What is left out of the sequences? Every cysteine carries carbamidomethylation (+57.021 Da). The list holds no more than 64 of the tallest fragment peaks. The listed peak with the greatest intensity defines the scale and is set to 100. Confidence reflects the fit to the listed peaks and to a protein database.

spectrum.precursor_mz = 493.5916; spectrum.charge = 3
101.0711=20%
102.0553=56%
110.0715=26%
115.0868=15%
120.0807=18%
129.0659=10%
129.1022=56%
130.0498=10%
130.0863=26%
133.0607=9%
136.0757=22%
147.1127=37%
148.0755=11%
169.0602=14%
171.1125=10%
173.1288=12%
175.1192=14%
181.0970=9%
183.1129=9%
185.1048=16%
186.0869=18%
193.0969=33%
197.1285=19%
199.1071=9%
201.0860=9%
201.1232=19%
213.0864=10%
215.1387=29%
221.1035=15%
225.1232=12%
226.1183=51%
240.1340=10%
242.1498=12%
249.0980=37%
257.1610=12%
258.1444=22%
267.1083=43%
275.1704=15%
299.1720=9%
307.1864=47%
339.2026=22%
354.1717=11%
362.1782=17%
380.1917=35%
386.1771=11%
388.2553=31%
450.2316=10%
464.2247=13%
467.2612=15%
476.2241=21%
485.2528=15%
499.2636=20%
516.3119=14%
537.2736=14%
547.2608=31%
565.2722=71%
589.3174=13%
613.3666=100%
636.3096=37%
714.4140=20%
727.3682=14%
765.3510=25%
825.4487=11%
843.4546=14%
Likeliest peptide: EHLNAAETPQLQK (0.99)
Modified residues: none | Molecular formula: C63H103N19O22 | Calculated monoisotopic mass: 1477.7525 Da | Matched intensity: 71% | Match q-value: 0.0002 | Protein match: OsmC-like protein (D9Q98_003110, A0A9D4YYP7) | Location: 251-263 | Order not shown by the fragments: E1-H2, N4-A5
Fragment ions: {"y1": 147.1127, "y2": 275.1704, "y3": 388.2553, "y4": 516.3119, "y5": 613.3666, "y5++": 307.1864, "y6": 714.4140, "y7": 843.4546, "b2": 267.1083, "b3": 380.1917, "b5": 565.2722, "b6": 636.3096, "b7": 765.3510, "y1-H2O": 129.1022, "y1-NH3": 130.0863, "y2-H2O": 257.1610, "y2-NH3": 258.1444, "y7-H2O": 825.4487, "b2-H2O": 249.0980, "b3-H2O": 362.1782, "b4-H2O": 476.2241, "b5-H2O": 547.2608, "a1": 102.0553, "a5": 537.2736, "internal TP-CO": 171.1125, "internal TP-H2O": 181.0970, "internal NA": 186.0869, "internal TP": 199.1071, "internal AE": 201.0860, "internal PQ": 226.1183, "internal QL": 242.1498, "internal LNA": 299.1720, "internal PQL": 339.2026, "internal PQLQ": 467.2612, "imm(Q)": 101.0711, "imm(H)": 110.0715}

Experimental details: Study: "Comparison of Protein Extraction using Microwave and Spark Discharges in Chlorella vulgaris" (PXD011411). Sample species: Chlorella vulgaris. The sample: material: whole cells; treatment: spark discharge; extract: pellet; time: directly processed. Proteins were cut into peptides with trypsin. The spectra come from Q Exactive, and fragmentation was by HCD.